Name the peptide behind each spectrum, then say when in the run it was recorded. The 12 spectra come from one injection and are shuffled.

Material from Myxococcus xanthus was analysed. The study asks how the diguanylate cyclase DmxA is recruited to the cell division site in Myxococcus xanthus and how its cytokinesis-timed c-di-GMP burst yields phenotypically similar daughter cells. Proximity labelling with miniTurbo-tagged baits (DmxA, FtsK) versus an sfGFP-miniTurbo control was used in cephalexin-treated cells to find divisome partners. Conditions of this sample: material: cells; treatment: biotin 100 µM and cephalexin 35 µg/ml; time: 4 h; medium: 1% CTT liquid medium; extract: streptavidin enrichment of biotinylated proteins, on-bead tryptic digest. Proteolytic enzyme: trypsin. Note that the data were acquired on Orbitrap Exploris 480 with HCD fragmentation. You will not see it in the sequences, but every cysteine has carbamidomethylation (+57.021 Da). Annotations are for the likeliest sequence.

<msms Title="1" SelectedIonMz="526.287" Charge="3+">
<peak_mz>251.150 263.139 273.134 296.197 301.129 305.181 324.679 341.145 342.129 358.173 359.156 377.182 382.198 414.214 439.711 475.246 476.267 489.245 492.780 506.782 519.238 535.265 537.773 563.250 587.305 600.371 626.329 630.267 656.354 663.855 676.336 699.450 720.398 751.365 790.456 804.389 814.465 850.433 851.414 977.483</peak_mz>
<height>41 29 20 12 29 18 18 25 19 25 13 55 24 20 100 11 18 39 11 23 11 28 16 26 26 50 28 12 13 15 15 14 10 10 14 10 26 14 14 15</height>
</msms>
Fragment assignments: y3 +ASK 305.181, y6 +PVV 600.371, y8 +DV 814.465, y9^2 +H 476.267, y12^2 +FEV 663.855, y13^2 +L 720.398, b2 +HL 251.150, b5 +FEV 626.329, b6^2 +H 382.198, b7^2 +D 439.711, b8 +V 977.483, b8^2 489.245, b9^2 +P 537.773, b10^2 +V 587.305, int. VPV 296.197
Candidate sequences:
1. HLFEVHDVPVVASK - near certain, 99%
Recorded at 23.2 min

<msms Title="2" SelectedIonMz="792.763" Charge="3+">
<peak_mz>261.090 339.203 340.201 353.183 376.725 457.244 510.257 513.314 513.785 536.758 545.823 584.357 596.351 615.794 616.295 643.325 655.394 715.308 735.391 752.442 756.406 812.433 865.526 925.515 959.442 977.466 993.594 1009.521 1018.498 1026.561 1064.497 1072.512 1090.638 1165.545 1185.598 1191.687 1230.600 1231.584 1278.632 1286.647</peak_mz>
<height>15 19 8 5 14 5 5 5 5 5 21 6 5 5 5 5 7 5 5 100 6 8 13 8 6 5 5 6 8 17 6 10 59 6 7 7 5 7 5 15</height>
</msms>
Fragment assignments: y5 513.314, y6 +A 584.357, y7 +A 655.394, y8 +P 752.442, y8^2 376.725, y9 +L 865.526, y10 +Q 993.594, y11 +P 1090.638, y11^2 545.823, y12 +T 1191.687, y12^2 596.351, b2 +ME 261.090, b6 715.308, b9 +PFL 1072.512, b9^2 536.758, b10 +L 1185.598, b11 +T 1286.647, int. PQL 339.203, int. PNK 340.201
Candidate sequences:
1. MEPNKDPFLLTPQLPAAAAPVR - near certain, 99%
Recorded at 30.7 min

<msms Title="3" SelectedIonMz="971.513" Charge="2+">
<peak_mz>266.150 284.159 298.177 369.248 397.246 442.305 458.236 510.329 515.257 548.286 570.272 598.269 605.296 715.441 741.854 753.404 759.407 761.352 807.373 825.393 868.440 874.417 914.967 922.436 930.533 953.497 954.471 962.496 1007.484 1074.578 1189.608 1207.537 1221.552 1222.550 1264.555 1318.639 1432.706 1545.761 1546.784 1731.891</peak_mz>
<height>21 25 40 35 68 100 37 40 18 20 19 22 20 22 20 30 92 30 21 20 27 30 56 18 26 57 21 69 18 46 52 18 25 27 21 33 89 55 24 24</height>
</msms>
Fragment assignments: y4 442.305, y7 +ATT 715.441, y10 +GAS 930.533, y12 +GS 1074.578, y13 +D 1189.608, y14 +E 1318.639, y15 +N 1432.706, y16 +L 1545.761, y18 +SV 1731.891, y19^2 +P 914.967, b3 +LPS 298.177, b4 +V 397.246, b5 +L 510.329, b7 +NE 753.404, b8 +D 868.440, a4 369.248, p-H2O^2 962.496, int. PSV-H2O 266.150, int. PSV 284.159
Candidate sequences:
1. LPSVLNEDGSGASATTPVVK - near certain, 99%
Recorded at 22.0 min

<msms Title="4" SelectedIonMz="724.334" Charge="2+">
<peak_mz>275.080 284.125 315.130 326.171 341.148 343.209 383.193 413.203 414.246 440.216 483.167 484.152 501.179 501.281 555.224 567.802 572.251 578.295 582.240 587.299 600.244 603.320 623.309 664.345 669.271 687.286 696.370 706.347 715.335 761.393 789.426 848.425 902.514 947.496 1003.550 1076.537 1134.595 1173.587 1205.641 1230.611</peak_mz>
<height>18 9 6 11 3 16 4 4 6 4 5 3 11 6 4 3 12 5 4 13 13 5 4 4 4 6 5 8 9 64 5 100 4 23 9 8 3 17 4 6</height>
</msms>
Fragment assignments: y3 +PAR 343.209, y4 +A 414.246, y5 +S 501.281, y6 +Y 664.345, y7 +P 761.393, y8 +S 848.425, y9 +V 947.496, y10 +E 1076.537, y11 +P 1173.587, y11^2 587.299, y12 +G 1230.611, b3 +CGG 275.080, b5 +PE 501.179, b6 +V 600.244, b7 +S 687.286, y11-H2O^2 578.295, b5-H2O 483.167, b6-H2O 582.240, b7-H2O 669.271, a6 572.251, p-H2O^2 715.335, int. GPE 284.125, int. PEV 326.171, int. GGPE 341.148, int. GPEV 383.193, int. PEVS 413.203
Candidate sequences:
1. CGGPEVSPYSAPAR - near certain, 99%
Recorded at 13.9 min

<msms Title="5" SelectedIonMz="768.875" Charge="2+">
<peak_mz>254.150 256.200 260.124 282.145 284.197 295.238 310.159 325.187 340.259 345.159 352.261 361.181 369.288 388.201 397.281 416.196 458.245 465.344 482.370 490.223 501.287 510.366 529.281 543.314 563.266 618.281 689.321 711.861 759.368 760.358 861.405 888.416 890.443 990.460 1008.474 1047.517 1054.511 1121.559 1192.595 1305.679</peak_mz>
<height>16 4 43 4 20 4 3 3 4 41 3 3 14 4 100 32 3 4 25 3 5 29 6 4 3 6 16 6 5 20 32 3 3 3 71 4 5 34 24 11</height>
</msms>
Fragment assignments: y3 +DAR 361.181, y4 +E 490.223, y5 +Q 618.281, y6 +A 689.321, y7 +A 760.358, y8 +T 861.405, y9 +F 1008.474, y10 +I 1121.559, y11 +A 1192.595, y12 +L 1305.679, b3 +ACL 345.159, b4 +A 416.196, b5 +I 529.281, y9-H2O 990.460, a4 388.201, a5 501.287, int. CLAI 458.245
Candidate sequences:
1. ACLAIFTAAQEDAR - near certain, 99%
Recorded at 26.2 min

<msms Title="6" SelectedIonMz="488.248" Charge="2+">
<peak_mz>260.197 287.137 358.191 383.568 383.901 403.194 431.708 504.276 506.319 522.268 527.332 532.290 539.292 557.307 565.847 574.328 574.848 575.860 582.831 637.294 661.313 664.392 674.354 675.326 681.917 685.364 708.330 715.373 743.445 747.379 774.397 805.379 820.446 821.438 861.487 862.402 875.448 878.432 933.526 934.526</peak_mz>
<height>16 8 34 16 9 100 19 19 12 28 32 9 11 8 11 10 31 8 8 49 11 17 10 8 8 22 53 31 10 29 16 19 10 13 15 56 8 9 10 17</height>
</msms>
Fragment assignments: y4 522.268, y5 +D 637.294, y6 +A 708.330, y7 +P 805.379, y7^2 403.194, y8 +G 862.402, y8^2 431.708, y2-NH3 287.137
Candidate sequences:
1. LGPADFAER - near certain, 99%
Recorded at 17.9 min

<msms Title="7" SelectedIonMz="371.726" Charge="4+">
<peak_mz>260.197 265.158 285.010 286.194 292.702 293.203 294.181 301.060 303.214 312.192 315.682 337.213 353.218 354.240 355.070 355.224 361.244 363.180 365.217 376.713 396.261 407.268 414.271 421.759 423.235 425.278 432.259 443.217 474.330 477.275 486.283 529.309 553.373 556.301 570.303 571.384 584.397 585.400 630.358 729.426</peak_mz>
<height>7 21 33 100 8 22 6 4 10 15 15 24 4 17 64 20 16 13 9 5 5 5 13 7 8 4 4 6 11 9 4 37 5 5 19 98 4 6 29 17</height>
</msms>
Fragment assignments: y2 +KR 303.214, y3 +E 432.259, y4 +P 529.309, y4^2 265.158, y5 +T 630.358, y5^2 315.682, y6 +V 729.426, y6^2 365.217, y7^2 +I 421.759, y8^2 +E 486.283, b4 414.271, y8-H2O^2 477.275, b4-H2O 396.261
Candidate sequences:
1. AKLTVEIVTPEKR - near certain, 99%
Recorded at 17.8 min

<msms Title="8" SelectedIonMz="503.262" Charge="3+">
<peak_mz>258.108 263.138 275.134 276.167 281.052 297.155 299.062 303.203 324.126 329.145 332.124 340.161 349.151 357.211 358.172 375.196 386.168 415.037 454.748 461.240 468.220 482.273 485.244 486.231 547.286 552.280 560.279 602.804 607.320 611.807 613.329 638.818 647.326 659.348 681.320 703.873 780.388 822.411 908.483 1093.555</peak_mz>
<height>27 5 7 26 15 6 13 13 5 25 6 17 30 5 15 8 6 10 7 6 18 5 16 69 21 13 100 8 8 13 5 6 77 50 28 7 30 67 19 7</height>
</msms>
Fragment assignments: y2 +TR 276.167, y4 +FE 552.280, y5 +E 681.320, y6 +V 780.388, y7 +K 908.483, y7^2 454.748, y9 +GQ 1093.555, y9^2 547.286, y10^2 +E 611.807, y11^2 +A 647.326, y12^2 +L 703.873, y10-H2O^2 602.804, y11-NH3^2 638.818, int. AEG 258.108, int. KVE 357.211, int. AEGQ 386.168
Candidate sequences:
1. TLAEGQKVEFETR - near certain, 99%
Recorded at 15.5 min

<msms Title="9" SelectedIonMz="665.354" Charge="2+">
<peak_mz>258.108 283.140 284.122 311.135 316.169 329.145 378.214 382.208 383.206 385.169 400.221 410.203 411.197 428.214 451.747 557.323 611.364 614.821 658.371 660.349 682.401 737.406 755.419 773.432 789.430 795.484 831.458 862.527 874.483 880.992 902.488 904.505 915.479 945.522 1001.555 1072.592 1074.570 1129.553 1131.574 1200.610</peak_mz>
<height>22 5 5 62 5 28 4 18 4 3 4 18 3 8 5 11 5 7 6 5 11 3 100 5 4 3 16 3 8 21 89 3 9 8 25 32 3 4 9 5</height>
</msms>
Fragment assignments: y4 557.323, y5 +T 658.371, y6 +P 755.419, y6^2 378.214, y7 +F 902.488, y7^2 451.747, y8 +V 1001.555, y9 +A 1072.592, b2 +EQ 258.108, b3 +A 329.145, b4 +V 428.214, y6-H2O 737.406, b3-H2O 311.135, b4-H2O 410.203, a4 400.221, int. PWV 383.206
Candidate sequences:
1. EQAVFPTPWVR - near certain, 99%
Recorded at 28.2 min

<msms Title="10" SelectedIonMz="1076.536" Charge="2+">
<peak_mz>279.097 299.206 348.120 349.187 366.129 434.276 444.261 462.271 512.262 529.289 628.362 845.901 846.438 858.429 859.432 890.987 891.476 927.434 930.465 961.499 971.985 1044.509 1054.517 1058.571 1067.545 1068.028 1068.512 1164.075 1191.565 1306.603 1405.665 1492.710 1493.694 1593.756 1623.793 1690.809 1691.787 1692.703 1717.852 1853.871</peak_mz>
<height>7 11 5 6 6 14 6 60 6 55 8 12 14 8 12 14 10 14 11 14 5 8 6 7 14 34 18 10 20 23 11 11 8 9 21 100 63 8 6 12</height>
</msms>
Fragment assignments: y4 529.289, y5 +V 628.362, y8 +GNM 930.465, y9 +N 1044.509, y10 +F 1191.565, y11 +D 1306.603, y12 +V 1405.665, y13 +S 1492.710, y14 +T 1593.756, y15 +P 1690.809, y15^2 845.901, y16 +Y 1853.871, y16^2 927.434, b3 +KGI 299.206, b4 +Y 462.271, b9 961.499, b15 1623.793, y4-NH3 512.262, b4-H2O 444.261, a4 434.276, p-H2O^2 1067.545, p-NH3^2 1068.028
Candidate sequences:
1. KGIYPTSVDFNGNMVPAWR - near certain, 99%
Recorded at 28.8 min

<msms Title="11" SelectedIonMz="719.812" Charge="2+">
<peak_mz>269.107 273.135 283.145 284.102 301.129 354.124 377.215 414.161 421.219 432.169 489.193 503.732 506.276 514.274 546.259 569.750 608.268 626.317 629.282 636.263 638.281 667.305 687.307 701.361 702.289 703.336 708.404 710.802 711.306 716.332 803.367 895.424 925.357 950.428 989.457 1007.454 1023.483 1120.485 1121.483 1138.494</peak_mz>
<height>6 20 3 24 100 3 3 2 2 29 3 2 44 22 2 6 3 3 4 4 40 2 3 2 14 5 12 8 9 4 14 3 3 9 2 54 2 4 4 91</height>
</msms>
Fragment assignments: y3 +TTR 377.215, y4 +H 514.274, y6 +SD 716.332, y7 +S 803.367, y8 +F 950.428, y9 +G 1007.454, y10 +M 1138.494, y10^2 569.750, y11^2 +H 638.281, b2 +YH 301.129, b3 +M 432.169, b4 +G 489.193, b5 +F 636.263, b8 +SSD 925.357, y10-H2O 1120.485, b3-H2O 414.161, a2 273.135, a5 608.268, p-H2O^2 710.802, p-NH3^2 711.306, int. HM 269.107, y10-H2O iso1 1121.483
Candidate sequences:
1. YHMGFSSDHTTR - near certain, 99%
Recorded at 12.4 min

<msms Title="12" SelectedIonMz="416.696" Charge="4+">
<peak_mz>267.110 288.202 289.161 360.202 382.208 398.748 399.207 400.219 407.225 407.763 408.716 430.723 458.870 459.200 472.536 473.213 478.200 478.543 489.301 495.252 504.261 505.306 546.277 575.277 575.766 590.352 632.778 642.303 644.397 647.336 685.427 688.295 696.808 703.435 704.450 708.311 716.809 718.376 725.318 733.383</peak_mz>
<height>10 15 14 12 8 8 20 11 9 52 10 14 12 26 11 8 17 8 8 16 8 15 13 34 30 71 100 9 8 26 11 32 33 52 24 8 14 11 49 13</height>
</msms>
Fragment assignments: y3 +SHR 399.207, y4 +F 546.277, y7^2 +RGT 430.723, y8^2 +E 495.252, y10^2 +DC 632.778, y11^2 +Q 696.808, y12^2 +G 725.318, b4 400.219, y11-NH3^2 688.295, y12-NH3^2 716.809, b4-H2O 382.208, int. TFSH 473.213
Candidate sequences:
1. ITGQDCERGTFSHR - near certain, 99%
Recorded at 9.7 min